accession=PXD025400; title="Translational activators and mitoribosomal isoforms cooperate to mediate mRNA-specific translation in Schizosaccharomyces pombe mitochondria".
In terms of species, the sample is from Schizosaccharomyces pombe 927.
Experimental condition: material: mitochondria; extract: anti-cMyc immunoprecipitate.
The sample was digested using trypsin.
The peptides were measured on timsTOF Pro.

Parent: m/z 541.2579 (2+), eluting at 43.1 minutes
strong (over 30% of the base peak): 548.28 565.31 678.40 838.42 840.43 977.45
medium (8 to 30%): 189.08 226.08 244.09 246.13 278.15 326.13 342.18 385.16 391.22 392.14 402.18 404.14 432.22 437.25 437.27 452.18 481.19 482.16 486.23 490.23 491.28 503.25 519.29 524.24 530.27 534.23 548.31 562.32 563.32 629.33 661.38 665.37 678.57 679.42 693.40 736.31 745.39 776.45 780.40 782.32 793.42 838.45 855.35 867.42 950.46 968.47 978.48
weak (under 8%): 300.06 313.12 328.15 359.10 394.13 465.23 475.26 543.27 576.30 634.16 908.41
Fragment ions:
ion	m/z
b2	244.09
C(cam)LQ internal	402.18
y3	437.25
y4-NH3	548.28
y4	565.31
y5	678.40
y6	838.42
Sequences that fit:
1) NEC(cam)LQVYR (confidence 99%)
Molecular formula: C45H72N14O15S; Error: -0.9 ppm; Share of listed intensity explained: 34%; Bonds covered: 4 of 7; Source protein: Uncharacterized protein C2H8.04 (SPCC2H8.04, Q9Y7R1); Protein positions: 15-22; Organism: Schizosaccharomyces pombe; Neutral mass: 1080.501 Da